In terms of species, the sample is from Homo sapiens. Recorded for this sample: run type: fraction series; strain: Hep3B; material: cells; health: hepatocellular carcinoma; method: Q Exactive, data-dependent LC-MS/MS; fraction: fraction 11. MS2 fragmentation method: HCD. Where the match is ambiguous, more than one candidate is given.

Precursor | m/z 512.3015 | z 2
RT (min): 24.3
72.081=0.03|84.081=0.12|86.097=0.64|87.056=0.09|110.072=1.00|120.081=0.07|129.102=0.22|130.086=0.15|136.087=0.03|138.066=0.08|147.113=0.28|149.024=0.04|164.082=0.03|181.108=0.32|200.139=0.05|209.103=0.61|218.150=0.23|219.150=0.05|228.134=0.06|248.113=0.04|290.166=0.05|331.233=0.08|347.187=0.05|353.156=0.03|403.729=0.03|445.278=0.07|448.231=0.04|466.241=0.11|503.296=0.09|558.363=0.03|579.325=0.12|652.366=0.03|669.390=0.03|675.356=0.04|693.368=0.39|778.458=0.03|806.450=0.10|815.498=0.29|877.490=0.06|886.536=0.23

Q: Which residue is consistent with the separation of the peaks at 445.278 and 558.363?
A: With a residue mass of 113.084, leucine or isoleucine (L/I) matches the gap of 113.085.

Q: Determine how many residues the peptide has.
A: Its length is 10 residues.

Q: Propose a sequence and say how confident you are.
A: HAGSLLNLAK - 0.99

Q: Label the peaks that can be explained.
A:
* 110.072 = H immonium
* 86.097 = L/I immonium
* 209.103 = b(2)+
* 693.368 = b(7)+
* 181.108 = a(2)+
* 815.498 = y(8)+
* 147.113 = y(1)+
* 886.536 = y(9)+
* 218.150 = y(2)+
* 129.102 = y(1)-H2O+
* 130.086 = y(1)-NH3+
* 579.325 = b(6)+
* 84.081 = K-NH3 immonium
* 466.241 = b(5)+
* 806.450 = b(8)+
* 87.056 = N immonium
* 503.296 = prec-H2O++
* 331.233 = y(3)+
* 445.278 = y(4)+
* 228.134 = internal-LN
* 877.490 = b(9)+
* 347.187 = b(7)++
* 200.139 = y(2)-H2O+
* 290.166 = b(6)++
* 248.113 = b(3)-H2O+
* 448.231 = b(5)-H2O+
* 675.356 = b(7)-H2O+
* 778.458 = a(8)+
* 353.156 = b(4)+
* 403.729 = b(8)++
* 558.363 = y(5)+

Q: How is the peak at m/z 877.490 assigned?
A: The identity of the m/z 877.490 peak is b(9)+: the first 9 residues (HAGSLLNLA), charge 1+.

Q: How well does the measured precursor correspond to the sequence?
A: The deviation from the calculated m/z of 512.3009 is +1.1 ppm.